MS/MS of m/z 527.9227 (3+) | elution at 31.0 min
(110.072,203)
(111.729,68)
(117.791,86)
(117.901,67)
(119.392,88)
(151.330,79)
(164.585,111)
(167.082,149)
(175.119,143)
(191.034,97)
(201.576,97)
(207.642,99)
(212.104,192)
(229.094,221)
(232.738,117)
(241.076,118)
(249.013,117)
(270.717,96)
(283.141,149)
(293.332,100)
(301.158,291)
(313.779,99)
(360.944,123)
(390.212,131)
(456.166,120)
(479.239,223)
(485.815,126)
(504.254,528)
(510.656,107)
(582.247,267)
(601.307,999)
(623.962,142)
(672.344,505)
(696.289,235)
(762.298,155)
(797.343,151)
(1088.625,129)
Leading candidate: NNIHCNTIAPNAGSR (prob. 0.99)
Theoretical neutral mass: 1580.7478 Da
Precursor error: -0.9 ppm
Intensity explained: 67%
Cleavages seen: 10 of 14
Protein: Peroxisomal multifunctional enzyme type 2 (Hsd17b4, P51660)
Position in protein: 185-199
Neutral mass: 1580.746 Da
Marked peaks:
(110.072,203) <H immonium>
(111.729,68) <none>
(117.791,86) <none>
(117.901,67) <none>
(119.392,88) <none>
(151.330,79) <none>
(164.585,111) <none>
(167.082,149) <none>
(175.119,143) <y1>
(191.034,97) <none>
(201.576,97) <none>
(207.642,99) <none>
(212.104,192) <PN internal>
(229.094,221) <b2>
(232.738,117) <none>
(241.076,118) <HC internal>
(249.013,117) <none>
(270.717,96) <none>
(283.141,149) <APN internal>
(293.332,100) <none>
(301.158,291) <y6^2+>
(313.779,99) <none>
(360.944,123) <none>
(390.212,131) <y4>
(456.166,120) <HCNT internal>
(479.239,223) <b4>
(485.815,126) <none>
(504.254,528) <y5>
(510.656,107) <none>
(582.247,267) <b5>
(601.307,999) <y6>
(623.962,142) <none>
(672.344,505) <y7>
(696.289,235) <b6>
(762.298,155) <none>
(797.343,151) <b7>
(1088.625,129) <none>

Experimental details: Sample origin: Mus musculus. Sample conditions: strain: Ts65Dn x B6C3F1 offspring; material: cerebral cortex synaptic fraction; extract: Triton-insoluble synaptic fraction. Digestion: trypsin. The instrument was Orbitrap Fusion.